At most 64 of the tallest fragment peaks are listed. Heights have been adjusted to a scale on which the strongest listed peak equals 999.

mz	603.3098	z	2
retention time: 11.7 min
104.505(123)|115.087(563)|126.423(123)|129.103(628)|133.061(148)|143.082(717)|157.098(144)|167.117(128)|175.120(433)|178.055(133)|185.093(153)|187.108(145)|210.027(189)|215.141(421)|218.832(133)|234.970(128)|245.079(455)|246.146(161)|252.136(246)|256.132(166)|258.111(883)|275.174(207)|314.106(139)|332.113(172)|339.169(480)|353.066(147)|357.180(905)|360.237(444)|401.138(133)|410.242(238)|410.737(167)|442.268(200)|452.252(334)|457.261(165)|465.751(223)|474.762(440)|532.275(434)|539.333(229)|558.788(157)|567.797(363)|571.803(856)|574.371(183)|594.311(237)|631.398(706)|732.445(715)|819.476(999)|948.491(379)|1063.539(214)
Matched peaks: 175.120 [y1 +R], 360.237 [y3 +GK], 574.371 [y5 +TI], 631.398 [y6 +G], 732.445 [y7 +T], 819.476 [y8 +S], 410.242 [y8^2], 474.762 [y9^2 +E], 1063.539 [y10 +D], 532.275 [y10^2], 567.797 [y11^2 +A], 143.082 [b2 +AA], 258.111 [b3 +D], 465.751 [y9-H2O^2], 558.788 [y11-H2O^2], 115.087 [a2], 594.311 [precursor-H2O^2], 215.141 [TI internal], 245.079 [DE internal], 332.113 [DES internal]
Candidates, best first:
1. AADESTGTIGKR (prob. 0.99)
Chemical formula: C48H84N16O20
Mass error: +0.2 ppm
Intensity explained: 56%
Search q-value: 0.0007
Source protein: Fructose-bisphosphate aldolase (AXG93_4324s1250, A0A176VZW8)
Location: 28-39
Species: Marchantia polymorpha
Measured neutral mass: 1204.605 Da
Termini: one end was not made by the enzyme

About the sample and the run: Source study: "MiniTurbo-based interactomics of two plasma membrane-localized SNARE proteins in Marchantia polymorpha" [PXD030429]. Species of origin: Marchantia polymorpha. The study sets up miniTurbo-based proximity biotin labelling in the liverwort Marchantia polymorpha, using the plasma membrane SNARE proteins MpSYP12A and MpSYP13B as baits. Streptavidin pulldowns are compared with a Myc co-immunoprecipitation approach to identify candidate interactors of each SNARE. Protease used: trypsin. Mass spectrometer: Q Exactive. Fragmentation method: HCD.